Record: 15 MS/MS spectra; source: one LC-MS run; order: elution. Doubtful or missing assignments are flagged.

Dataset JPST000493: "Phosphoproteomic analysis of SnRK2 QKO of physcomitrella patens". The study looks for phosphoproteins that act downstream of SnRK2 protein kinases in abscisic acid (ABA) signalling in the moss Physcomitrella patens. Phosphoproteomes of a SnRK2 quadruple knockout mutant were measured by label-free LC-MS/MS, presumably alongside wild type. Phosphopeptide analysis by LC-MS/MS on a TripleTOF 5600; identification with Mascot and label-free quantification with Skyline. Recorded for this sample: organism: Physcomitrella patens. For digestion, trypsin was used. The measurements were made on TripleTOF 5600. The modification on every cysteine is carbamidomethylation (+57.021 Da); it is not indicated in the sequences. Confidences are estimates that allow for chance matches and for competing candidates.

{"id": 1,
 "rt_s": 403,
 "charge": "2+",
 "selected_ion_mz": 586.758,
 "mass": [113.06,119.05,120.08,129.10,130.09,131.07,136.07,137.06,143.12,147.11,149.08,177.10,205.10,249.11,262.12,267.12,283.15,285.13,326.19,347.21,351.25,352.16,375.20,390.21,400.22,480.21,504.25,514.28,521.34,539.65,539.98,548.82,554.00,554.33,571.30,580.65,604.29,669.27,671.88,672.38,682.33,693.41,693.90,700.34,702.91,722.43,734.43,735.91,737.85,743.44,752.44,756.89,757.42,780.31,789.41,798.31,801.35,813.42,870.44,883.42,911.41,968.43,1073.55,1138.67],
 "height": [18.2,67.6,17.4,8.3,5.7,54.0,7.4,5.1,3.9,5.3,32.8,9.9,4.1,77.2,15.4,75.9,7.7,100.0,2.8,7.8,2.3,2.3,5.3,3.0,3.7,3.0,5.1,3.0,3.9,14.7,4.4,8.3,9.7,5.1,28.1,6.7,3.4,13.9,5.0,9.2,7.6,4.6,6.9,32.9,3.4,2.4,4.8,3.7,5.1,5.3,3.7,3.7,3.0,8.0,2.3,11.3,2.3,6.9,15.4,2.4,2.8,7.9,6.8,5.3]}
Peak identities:
y6: 669.27
y7: 798.31
y8: 911.41
y9: 968.43
b2: 205.10
b3: 262.12
b4: 375.20
b5: 504.25
y4-H3PO4: 400.22
y6-H3PO4: 571.30
y7-H3PO4: 700.34
y7-H2O: 780.31
y8-H3PO4: 813.42
y9-H3PO4: 870.44
b9-H3PO4: 801.35
a2: 177.10
F immonium: 120.08
Top hit: GFGLEGNGS(+79.97)VR
Posterior probability: 99%
Chemical formula: C46H74N15O19P
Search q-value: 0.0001

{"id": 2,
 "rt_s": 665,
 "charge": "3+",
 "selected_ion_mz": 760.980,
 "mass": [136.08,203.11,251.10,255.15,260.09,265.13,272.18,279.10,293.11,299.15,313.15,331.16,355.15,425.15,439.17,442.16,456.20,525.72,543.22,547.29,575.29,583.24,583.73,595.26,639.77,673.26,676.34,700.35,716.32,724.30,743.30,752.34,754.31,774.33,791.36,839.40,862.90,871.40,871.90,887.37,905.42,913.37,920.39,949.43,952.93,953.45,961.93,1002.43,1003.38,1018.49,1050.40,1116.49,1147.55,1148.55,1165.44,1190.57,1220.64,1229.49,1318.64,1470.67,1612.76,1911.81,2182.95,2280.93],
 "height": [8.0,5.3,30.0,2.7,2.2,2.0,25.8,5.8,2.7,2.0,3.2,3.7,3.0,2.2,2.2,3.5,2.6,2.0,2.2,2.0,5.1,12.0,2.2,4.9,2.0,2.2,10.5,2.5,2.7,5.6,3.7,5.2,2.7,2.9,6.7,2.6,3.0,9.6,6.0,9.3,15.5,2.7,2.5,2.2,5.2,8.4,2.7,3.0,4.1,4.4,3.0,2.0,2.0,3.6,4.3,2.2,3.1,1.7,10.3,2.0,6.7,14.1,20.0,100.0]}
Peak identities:
y2: 272.18
y3: 439.17
y6: 774.33
y9: 1003.38
y10: 1116.49
y16^2: 920.39
b2: 279.10
b3: 442.16
b7: 913.37
b8^2: 525.72
b9: 1165.44
b9^2: 583.24
b10^2: 639.77
b13^2: 754.31
y2-NH3: 255.15
y5-H3PO4: 575.29
y6-H3PO4: 676.34
y7-H3PO4: 791.36
y9-H3PO4: 905.42
y10-H3PO4: 1018.49
y15-H3PO4: 1612.76
y16-H3PO4^2: 871.40
y17-H3PO4^2: 952.93
b17-H3PO4: 1911.81
a2: 251.10
precursor: 2280.93
internal-YE: 293.11
Y immonium: 136.08
Top hit: DYYEGERHDIGGDTSFS(+79.97)PR
Posterior probability: 95%
Chemical formula: C94H134N27O38P
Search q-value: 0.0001

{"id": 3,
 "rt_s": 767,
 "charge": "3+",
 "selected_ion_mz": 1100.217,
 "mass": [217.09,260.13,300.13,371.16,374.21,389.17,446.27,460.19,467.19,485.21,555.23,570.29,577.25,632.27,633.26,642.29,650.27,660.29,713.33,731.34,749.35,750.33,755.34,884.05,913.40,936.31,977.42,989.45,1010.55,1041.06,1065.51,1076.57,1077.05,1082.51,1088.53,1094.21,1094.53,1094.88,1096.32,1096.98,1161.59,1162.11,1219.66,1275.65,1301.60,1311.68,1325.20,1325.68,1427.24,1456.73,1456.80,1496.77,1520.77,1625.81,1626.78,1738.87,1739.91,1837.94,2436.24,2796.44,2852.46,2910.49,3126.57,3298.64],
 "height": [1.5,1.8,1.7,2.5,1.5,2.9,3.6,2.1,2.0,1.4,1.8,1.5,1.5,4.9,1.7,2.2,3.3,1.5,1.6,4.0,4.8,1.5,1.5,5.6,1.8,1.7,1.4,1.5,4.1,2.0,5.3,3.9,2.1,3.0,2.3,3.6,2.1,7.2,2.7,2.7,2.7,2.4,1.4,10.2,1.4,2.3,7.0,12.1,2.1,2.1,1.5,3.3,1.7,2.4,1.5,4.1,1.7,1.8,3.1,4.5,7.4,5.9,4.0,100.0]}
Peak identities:
y4: 570.29
y8: 1010.55
y11: 1311.68
y13: 1496.77
y14: 1625.81
y15: 1738.87
y16: 1837.94
y19^2: 1041.06
y20^2: 1076.57
y22^2: 1161.59
y23: 2436.24
y24^2: 1275.65
y25^2: 1325.20
y26: 2796.44
y27^2: 1427.24
y28: 2910.49
y30: 3126.57
b3: 260.13
b4: 389.17
b7: 650.27
b8: 749.35
b10: 977.42
b4-H2O: 371.16
b6-H2O: 485.21
b7-H2O: 632.27
b8-H2O: 731.34
b14-H2O: 1301.60
precursor-H2O^3: 1094.21
precursor-NH3^3: 1094.53
precursor: 3298.64
Top hit: TASEGGFVNNAVATAAVLEANSVDINGRPYYK
Posterior probability: 99%
Chemical formula: C144H224N40O49
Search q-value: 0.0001

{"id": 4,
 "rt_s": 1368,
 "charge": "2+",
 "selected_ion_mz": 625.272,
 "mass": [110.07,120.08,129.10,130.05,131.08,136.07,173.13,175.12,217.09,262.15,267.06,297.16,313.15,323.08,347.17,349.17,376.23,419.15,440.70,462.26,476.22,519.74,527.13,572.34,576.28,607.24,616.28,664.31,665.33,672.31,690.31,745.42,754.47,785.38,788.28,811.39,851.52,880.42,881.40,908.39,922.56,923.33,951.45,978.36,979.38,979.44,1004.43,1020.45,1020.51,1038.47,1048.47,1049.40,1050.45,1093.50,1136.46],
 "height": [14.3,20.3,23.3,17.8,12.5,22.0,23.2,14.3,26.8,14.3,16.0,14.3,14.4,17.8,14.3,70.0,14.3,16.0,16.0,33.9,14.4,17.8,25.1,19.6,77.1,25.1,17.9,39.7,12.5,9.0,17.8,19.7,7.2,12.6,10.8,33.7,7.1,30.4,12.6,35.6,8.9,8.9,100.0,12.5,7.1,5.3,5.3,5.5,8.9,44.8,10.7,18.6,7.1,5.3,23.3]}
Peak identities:
y3: 349.17
y4: 462.26
y7: 811.39
y10: 1136.46
y1-H2O: 129.10
y8-H3PO4: 880.42
y9-H3PO4: 951.45
y10-H3PO4: 1038.47
y10-H3PO4^2: 519.74
b7-H3PO4: 690.31
a2: 173.13
precursor-H3PO4^2: 576.28
F immonium: 120.08
Top hit: LSAS(+79.97)FSDISDK
Posterior probability: 98%
Chemical formula: C50H81N12O23P

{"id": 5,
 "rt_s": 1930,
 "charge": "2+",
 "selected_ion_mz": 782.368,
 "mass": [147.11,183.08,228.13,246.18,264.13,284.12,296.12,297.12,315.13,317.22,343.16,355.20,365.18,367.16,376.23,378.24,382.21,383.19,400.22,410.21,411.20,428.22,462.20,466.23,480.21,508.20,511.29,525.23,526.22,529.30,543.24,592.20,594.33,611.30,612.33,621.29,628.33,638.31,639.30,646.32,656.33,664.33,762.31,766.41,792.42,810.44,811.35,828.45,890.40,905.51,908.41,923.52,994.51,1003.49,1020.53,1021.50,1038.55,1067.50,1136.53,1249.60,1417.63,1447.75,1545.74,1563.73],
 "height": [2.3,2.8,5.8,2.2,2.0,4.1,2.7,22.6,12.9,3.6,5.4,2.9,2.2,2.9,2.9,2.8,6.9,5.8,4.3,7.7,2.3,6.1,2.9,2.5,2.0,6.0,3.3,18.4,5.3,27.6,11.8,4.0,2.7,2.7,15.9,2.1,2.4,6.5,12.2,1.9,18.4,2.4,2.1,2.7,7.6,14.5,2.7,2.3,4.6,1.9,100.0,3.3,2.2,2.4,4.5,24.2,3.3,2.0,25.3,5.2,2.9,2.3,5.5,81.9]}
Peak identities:
y1: 147.11
y2: 246.18
y3: 317.22
y5: 529.30
y7: 811.35
y8: 908.41
y9: 1021.50
y10: 1136.53
y11: 1249.60
b3: 315.13
b4: 428.22
b5: 543.24
b6: 656.33
b13: 1417.63
y5-H2O: 511.29
y6-H3PO4: 612.33
y8-H3PO4: 810.44
y8-H2O: 890.40
y9-H3PO4: 923.52
y9-H2O: 1003.49
y10-H3PO4: 1038.55
b2-H2O: 183.08
b3-H2O: 297.12
b4-H2O: 410.21
b5-H2O: 525.23
b5-NH3: 526.22
b6-H2O: 638.31
b6-NH3: 639.30
a4: 400.22
a6: 628.33
precursor: 1563.73
internal-NL: 228.13
internal-PDA: 284.12
internal-NLD: 343.16
internal-PDAV: 383.19
internal-PTT(+79.97)PD: 592.20
Top hit: EANLDLPTT(+79.97)PDAVK
Posterior probability: 98%
Chemical formula: C64H107N16O27P
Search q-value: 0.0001

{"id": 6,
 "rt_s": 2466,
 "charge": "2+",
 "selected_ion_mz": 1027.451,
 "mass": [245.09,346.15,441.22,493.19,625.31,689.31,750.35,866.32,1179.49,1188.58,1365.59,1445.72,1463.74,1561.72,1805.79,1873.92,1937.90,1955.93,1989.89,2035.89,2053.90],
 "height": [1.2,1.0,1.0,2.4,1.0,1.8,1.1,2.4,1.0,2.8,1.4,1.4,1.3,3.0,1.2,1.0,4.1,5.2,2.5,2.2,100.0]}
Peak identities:
y11: 1179.49
y13: 1365.59
y15: 1561.72
y17: 1805.79
b3: 346.15
b4: 493.19
b6: 689.31
b11: 1188.58
y9-H3PO4^2: 441.22
y15-H3PO4: 1463.74
b6-CH4SO: 625.31
precursor: 2053.90
Top hit: (-17.03)-QHPM(+15.99)PVSVEAIGSSSS(+79.97)SFK
Posterior probability: 20%
Other candidates: (-17.03)-QHPM(+15.99)PVSVEAIGSSSSS(+79.97)FK (20%); (-17.03)-QHPM(+15.99)PVSVEAIGSSS(+79.97)SSFK (15%); (-17.03)-QHPM(+15.99)PVSVEAIGSS(+79.97)SSSFK (15%); other (30%)

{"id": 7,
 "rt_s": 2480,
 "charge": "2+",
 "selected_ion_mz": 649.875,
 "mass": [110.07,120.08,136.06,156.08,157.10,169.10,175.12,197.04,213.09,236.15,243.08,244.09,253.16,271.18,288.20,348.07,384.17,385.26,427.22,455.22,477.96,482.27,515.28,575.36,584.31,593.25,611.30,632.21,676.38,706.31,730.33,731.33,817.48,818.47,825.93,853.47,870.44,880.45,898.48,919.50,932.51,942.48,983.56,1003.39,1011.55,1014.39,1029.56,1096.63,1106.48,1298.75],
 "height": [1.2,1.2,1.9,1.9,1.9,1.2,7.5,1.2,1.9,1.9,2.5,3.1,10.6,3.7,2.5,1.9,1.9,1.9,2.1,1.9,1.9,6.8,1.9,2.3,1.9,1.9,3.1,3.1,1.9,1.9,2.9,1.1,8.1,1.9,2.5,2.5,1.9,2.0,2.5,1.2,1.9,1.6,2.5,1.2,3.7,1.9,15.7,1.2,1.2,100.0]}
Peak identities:
y2: 288.20
y7: 817.48
y8: 932.51
y9: 1029.56
y9^2: 515.28
b4: 482.27
b8: 898.48
b9: 1011.55
b2-NH3: 253.16
b8-H2O: 880.45
a9: 983.56
precursor: 1298.75
internal-PDEI: 455.22
Top hit: IRPDEISSIIR
Posterior probability: 99%
Chemical formula: C56H99N17O18
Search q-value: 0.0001

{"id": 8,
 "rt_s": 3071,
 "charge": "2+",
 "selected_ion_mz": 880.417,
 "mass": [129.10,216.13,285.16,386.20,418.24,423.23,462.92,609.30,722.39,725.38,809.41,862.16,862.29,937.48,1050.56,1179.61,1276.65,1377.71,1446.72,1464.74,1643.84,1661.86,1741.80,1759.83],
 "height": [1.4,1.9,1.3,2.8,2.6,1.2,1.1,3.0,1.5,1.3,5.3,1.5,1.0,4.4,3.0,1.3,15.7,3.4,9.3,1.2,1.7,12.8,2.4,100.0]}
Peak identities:
y3: 423.23
y5: 609.30
y6: 722.39
y7: 809.41
y8: 937.48
y9: 1050.56
y10: 1179.61
y11: 1276.65
y12: 1377.71
b2: 216.13
y13-H3PO4: 1446.72
b3-H3PO4: 285.16
b4-H3PO4: 386.20
b7-H3PO4: 725.38
precursor: 1759.83
Top hit: SKS(+79.97)TPELQSLGETFR
Posterior probability: 50%
Other candidates: S(+79.97)KSTPELQSLGETFR (45%)

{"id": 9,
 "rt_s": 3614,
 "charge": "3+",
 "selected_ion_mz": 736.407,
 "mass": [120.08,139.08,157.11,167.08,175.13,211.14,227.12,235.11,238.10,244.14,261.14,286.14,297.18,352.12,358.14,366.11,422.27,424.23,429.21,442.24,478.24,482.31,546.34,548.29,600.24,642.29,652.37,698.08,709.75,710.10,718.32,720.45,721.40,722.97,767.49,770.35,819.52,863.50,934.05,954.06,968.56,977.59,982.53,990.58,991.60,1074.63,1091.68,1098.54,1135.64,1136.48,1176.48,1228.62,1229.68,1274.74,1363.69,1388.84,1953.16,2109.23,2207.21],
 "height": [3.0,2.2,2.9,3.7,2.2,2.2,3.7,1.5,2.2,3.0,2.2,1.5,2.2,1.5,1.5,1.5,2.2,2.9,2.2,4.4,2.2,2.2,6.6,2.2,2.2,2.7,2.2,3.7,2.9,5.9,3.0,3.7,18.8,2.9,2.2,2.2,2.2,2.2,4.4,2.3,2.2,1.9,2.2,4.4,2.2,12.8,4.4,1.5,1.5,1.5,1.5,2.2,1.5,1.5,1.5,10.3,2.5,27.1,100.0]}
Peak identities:
y4: 482.31
y10: 1091.68
y10^2: 546.34
y13: 1388.84
y18^2: 982.53
b4: 442.24
b6: 652.37
y6-NH3: 720.45
y7-NH3: 819.52
y9-NH3: 977.59
y10-NH3: 1074.63
y12-NH3: 1274.74
y19-H3PO4: 1953.16
b2-NH3: 227.12
b4-H2O: 424.23
b7-H3PO4: 721.40
b10-H2O: 1098.54
precursor: 2207.21
Top hit: RSPTPLS(+79.97)PSLPASVVRPPLR
Posterior probability: 90%
Chemical formula: C95H164N29O29P
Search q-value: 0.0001

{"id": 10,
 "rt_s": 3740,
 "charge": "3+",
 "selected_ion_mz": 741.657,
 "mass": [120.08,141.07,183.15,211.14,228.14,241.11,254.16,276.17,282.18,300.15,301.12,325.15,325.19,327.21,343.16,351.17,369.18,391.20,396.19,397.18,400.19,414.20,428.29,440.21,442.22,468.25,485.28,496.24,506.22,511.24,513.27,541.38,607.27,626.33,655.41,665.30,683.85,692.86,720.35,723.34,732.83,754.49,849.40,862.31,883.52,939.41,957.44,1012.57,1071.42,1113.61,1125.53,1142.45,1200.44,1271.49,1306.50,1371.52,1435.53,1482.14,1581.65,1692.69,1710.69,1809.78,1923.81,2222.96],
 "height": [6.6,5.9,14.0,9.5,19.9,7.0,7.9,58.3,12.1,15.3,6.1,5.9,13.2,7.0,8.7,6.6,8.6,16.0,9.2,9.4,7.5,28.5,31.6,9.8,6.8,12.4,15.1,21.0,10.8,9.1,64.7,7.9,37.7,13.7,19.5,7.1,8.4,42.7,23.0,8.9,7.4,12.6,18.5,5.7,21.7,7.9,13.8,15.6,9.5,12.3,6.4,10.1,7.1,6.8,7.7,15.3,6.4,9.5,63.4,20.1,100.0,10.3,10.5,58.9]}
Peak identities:
y12: 1710.69
y13: 1809.78
y14: 1923.81
b3: 300.15
b4: 414.20
b5: 513.27
y12-H2O: 1692.69
b4-H2O: 396.19
b5-NH3: 496.24
precursor: 2222.96
Top hit: DALNVSQAWRWS(+79.97)LPY(+79.97)EK
Posterior probability: 55%
Other candidates: other (45%)

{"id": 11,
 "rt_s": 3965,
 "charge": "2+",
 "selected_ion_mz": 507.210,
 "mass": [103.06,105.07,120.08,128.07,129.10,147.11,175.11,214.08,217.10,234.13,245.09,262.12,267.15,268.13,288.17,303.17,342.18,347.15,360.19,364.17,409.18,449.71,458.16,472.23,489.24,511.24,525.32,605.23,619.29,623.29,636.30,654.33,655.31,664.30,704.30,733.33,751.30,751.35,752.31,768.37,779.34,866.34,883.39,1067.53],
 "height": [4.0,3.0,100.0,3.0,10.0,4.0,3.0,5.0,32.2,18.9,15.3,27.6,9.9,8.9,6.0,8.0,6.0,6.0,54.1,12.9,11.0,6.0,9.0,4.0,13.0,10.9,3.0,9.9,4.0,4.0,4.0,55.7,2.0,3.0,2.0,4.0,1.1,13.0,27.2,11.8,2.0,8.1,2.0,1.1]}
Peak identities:
y1: 147.11
y4: 458.16
y5: 605.23
y6: 752.31
y7: 866.34
b2: 262.12
b3: 409.18
y1-H2O: 129.10
y3-H3PO4: 303.17
y4-H3PO4: 360.19
y6-H3PO4: 654.33
y7-H3PO4: 768.37
b2-NH3: 245.09
F immonium: 120.08
Top hit: FNFFGSS(+79.97)K
Posterior probability: 55%
Other candidates: FNFFGS(+79.97)SK (40%)

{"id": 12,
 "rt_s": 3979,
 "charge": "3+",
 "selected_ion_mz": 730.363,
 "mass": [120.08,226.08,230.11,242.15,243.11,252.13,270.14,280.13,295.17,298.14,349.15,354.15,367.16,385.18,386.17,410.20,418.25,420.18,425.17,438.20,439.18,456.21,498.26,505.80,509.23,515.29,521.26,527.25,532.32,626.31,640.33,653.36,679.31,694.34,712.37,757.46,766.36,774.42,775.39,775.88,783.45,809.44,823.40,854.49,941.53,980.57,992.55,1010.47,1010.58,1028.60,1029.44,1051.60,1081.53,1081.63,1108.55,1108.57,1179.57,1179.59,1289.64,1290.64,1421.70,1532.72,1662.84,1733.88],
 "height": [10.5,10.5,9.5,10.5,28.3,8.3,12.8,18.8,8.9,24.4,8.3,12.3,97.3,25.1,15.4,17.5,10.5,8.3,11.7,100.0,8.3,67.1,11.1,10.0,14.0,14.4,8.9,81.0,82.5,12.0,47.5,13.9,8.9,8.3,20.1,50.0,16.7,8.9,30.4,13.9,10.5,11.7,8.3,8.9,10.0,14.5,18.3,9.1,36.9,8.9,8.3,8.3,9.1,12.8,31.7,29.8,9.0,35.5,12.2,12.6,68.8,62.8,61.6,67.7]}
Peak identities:
y4: 532.32
y6: 757.46
y9: 1108.55
y10: 1179.59
y12: 1421.70
y13^2: 775.39
y14: 1662.84
y15: 1733.88
b3: 298.14
b4: 385.18
b5: 456.21
b6: 527.25
b7: 640.33
b10: 1010.47
b11: 1081.53
y4-NH3: 515.29
y9-H3PO4: 1010.58
y9-H3PO4^2: 505.80
y10-H3PO4: 1081.63
y11-H2O: 1289.64
y11-NH3: 1290.64
y13-NH3: 1532.72
y13-H2O^2: 766.36
y14-NH3^2: 823.40
b3-H2O: 280.13
b4-H2O: 367.16
b5-H2O: 438.20
b5-NH3: 439.18
b6-H2O: 509.23
a3: 270.14
F immonium: 120.08
Top hit: (-17.03)-QSVSAALQNQAPSS(+79.97)PKPFLR
Posterior probability: 80%
Other candidates: (-17.03)-QSVSAALQNQAPS(+79.97)SPKPFLR (15%)

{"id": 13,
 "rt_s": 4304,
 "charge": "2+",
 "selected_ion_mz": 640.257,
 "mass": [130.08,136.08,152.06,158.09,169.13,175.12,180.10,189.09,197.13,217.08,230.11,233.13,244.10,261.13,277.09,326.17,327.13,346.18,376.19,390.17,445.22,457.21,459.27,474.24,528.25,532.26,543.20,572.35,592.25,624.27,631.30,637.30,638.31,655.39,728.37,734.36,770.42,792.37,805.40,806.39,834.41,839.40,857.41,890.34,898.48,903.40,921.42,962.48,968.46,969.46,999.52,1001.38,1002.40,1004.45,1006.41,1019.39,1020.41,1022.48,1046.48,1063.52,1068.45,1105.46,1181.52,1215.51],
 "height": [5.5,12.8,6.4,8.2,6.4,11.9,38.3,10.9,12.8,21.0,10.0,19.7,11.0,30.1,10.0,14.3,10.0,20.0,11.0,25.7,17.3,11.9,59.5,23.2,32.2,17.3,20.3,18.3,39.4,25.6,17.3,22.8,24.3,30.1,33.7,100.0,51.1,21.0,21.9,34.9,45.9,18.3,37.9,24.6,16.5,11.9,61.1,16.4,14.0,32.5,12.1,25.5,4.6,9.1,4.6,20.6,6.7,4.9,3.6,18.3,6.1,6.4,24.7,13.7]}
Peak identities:
y1: 175.12
y3: 376.19
y4: 543.20
y7: 890.34
y8: 1019.39
b2: 261.13
b3: 390.17
y1-NH3: 158.09
y4-H3PO4: 445.22
y5-H3PO4: 592.25
y7-H3PO4: 792.37
y8-H3PO4: 921.42
y8-H2O: 1001.38
y9-H3PO4: 1068.45
b2-CH4SO: 197.13
b3-CH4SO: 326.17
a2: 233.13
Top hit: LM(+15.99)ESLM(+15.99)S(+79.97)SNR
Posterior probability: 95%
Chemical formula: C46H83N14O22PS2
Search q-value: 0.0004

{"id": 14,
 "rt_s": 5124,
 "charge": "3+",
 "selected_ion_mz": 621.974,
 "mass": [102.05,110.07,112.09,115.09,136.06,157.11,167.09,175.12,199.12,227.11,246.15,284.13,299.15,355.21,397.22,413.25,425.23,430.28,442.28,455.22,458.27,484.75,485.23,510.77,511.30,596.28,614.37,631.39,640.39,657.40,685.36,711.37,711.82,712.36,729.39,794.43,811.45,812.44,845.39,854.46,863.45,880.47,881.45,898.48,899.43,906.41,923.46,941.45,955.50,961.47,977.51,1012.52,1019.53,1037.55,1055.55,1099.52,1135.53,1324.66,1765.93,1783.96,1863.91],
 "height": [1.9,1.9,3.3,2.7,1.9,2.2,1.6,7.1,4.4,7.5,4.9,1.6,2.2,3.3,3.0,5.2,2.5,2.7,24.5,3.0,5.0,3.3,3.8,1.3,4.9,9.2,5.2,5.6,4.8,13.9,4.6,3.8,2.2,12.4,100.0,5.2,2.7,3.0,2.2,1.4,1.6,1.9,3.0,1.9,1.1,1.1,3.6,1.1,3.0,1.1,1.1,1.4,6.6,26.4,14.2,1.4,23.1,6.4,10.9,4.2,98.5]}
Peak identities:
y1: 175.12
y2: 246.15
y4: 442.28
y8^2: 455.22
y10: 1135.53
b4: 458.27
b6: 614.37
b7: 729.39
b9: 955.50
b10: 1012.52
b11: 1099.52
b13^2: 711.82
b16^2: 845.39
y1-H2O: 157.11
y5-H3PO4: 511.30
y8-H3PO4: 811.45
y10-H3PO4: 1037.55
b2-NH3: 227.11
b7-H2O: 711.37
b7-NH3: 712.36
b13-H3PO4: 1324.66
precursor: 1863.91
E immonium: 102.05
Top hit: RSTLVGDPEGSRS(+79.97)PVAR
Posterior probability: 98%
Chemical formula: C73H127N26O29P
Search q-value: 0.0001

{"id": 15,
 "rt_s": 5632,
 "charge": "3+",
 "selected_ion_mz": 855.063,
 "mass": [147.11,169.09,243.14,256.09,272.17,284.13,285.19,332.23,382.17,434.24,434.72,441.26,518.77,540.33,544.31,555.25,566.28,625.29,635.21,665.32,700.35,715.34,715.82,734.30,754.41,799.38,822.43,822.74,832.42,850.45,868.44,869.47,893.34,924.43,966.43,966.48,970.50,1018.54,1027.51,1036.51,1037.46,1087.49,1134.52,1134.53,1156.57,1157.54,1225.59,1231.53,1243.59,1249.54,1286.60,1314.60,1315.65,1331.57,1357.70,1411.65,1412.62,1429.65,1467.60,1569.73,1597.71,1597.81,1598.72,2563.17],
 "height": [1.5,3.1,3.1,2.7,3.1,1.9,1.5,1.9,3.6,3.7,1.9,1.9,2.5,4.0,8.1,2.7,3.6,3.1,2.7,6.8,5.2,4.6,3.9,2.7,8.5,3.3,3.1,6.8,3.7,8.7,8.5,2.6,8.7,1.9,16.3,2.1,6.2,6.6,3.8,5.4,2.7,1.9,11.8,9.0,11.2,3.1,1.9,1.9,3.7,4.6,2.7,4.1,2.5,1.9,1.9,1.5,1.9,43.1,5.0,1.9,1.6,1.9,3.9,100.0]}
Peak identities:
y1: 147.11
y3: 332.23
y5: 544.31
y9: 966.43
y10: 1037.46
y11: 1134.52
y12: 1249.54
y12^2: 625.29
b5: 540.33
b7: 754.41
b9: 970.50
b10: 1027.51
b11: 1156.57
b12: 1243.59
b13: 1314.60
b14: 1429.65
b14^2: 715.34
b16: 1597.71
b16^2: 799.38
y7-H3PO4: 700.35
y9-H3PO4: 868.44
y9-H3PO4^2: 434.72
y11-H3PO4^2: 518.77
y12-H2O: 1231.53
b12-H2O: 1225.59
b14-H2O: 1411.65
b14-NH3: 1412.62
precursor: 2563.17
internal-ADP: 284.13
internal-GNLR: 441.26
internal-PASS(+79.97)PD: 635.21
Top hit: VGNLRVDSEGESADPAPASS(+79.97)PDGKK
Posterior probability: 80%
Other candidates: VGNLRVDSEGESADPAPAS(+79.97)SPDGKK (15%)